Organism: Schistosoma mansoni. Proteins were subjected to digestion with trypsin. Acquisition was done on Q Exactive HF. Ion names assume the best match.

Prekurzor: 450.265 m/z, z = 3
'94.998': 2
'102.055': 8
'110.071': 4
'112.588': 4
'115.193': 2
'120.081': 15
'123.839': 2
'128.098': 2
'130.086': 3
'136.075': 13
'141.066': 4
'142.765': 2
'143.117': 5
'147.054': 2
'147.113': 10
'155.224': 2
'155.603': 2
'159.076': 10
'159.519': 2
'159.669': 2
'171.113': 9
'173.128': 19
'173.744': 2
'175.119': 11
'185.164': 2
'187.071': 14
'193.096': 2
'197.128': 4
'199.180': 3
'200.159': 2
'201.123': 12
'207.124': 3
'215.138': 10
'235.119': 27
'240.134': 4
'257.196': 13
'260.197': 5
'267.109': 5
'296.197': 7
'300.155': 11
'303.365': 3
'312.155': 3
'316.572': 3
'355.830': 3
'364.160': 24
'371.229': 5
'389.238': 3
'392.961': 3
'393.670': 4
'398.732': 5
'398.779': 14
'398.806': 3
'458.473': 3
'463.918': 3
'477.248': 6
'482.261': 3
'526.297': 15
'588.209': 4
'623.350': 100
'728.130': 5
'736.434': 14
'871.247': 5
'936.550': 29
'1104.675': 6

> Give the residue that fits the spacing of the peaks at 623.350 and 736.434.
The interval measures 113.084 and matches leucine or isoleucine (L/I), residue mass 113.084.

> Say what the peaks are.
147.113 -> y1, 260.197 -> y2, 389.238 -> y3, 526.297 -> y4, 623.350 -> y5, 736.434 -> y6, 936.550 -> y8, 171.113 -> b2, 300.155 -> b3, 130.086 -> y1-NH3, 371.229 -> y3-H2O, 482.261 -> b5-H2O, 143.117 -> a2, 159.076 -> GE-CO internal, 173.128 -> LS-CO internal, 187.071 -> GE internal, 201.123 -> LS internal, 207.124 -> PH-CO internal, 235.119 -> PH internal, 267.109 -> HE internal, 364.160 -> PHE internal, 477.248 -> IPHE internal, 102.055 -> Imm-E, 110.071 -> Imm-H

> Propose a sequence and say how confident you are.
LGELSIIPHEIK
Certainty: very strong
Alternatives: nothing close

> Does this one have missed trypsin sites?
None.

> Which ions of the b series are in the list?
b2 and b3.

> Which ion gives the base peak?
m/z 623.350 = y5; the last 5 residues (PHEIK), charge 1+.

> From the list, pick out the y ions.
y1, y2, y3, y4, y5, y6 and y8.